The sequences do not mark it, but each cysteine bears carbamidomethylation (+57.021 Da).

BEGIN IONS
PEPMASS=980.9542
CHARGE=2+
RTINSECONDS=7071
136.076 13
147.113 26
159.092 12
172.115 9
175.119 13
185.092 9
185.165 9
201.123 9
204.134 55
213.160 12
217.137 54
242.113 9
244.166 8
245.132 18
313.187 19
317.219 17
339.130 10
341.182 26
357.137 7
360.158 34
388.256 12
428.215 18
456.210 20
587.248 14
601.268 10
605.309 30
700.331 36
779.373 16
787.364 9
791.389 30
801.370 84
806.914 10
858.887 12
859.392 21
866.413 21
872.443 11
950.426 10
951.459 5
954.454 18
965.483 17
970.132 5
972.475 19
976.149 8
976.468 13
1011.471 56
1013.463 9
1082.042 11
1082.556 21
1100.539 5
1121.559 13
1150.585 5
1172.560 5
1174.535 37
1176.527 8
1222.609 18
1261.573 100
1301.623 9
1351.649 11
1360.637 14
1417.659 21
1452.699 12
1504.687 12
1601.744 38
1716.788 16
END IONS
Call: MIDPSGVSYGYWGCAIGK - 99%
Calculated monoisotopic mass: 1959.8859 Da
Error: +4.0 ppm
From protein: Proteasome subunit alpha type-3 (PSMA3, P25788)
Organism: Homo sapiens
Order not fixed by the main ion series: M1-I2, G13-C14
Fragment matches: 147.11 [y1], 204.13 [y2], 317.22 [y3], 388.26 [y4], 605.31 [y6], 791.39 [y7], 954.45 [y8], 1011.47 [y9], 1174.54 [y10], 1261.57 [y11], 1360.64 [y12], 1417.66 [y13], 1504.69 [y14], 1601.74 [y15], 801.37 [y15(2+)], 1716.79 [y16], 858.89 [y16(2+)], 245.13 [b2], 360.16 [b3], 601.27 [b6], 700.33 [b7], 787.36 [b8], 950.43 [b9], 217.14 [a2], 185.09 [int PS], 242.11 [int PSG], 341.18 [int PSGV], 428.22 [int PSGVS], 136.08 [imm(Y)], 159.09 [imm(W)], 859.39 [y16(2+) isotope]

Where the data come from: Sample from Homo sapiens. The sample: material: glioblastoma cell line cells. Precursors were fragmented using HCD.